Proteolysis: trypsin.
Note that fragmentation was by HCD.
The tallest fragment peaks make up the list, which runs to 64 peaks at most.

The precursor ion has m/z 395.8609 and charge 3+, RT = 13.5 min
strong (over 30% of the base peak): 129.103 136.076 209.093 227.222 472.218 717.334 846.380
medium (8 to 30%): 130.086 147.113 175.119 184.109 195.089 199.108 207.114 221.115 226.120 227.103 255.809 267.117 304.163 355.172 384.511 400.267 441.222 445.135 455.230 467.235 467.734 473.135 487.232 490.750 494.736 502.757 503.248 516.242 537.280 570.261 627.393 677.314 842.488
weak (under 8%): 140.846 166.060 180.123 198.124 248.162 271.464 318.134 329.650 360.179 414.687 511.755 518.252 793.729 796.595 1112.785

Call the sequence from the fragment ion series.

For precursor m/z 395.8609 and charge 3+: neutral mass 1184.561 Da.

Here is the y series, read from the C-terminus and starting from water plus a proton (19.018):
y1 175.119: +156.101 = R
y2 304.163: +129.044 = E
y3 441.222: +137.059 = H
y4 570.261: +129.039 = E
y5 717.334: +147.073 = F
y6 846.380: +129.046 = E
Difference between MH+ and the last y ion: 339.19 = a stretch that the mass alone does not identify

Result: (339.19 Da)EFEHER, incomplete where a mass is shown.

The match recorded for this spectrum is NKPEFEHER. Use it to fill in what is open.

NKP weighs 339.191, for the gap of 339.19.
The whole peptide comes to 1184.557 Da, against 1184.561 measured.

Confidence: 99%
Fragment matches: y1 175.119, y3²⁺ 221.115, b2-NH3 226.120, y2 304.163, y6-H2O²⁺ 414.687, y3 441.222, y7²⁺ 472.218, y4 570.261, y5 717.334, y6 846.380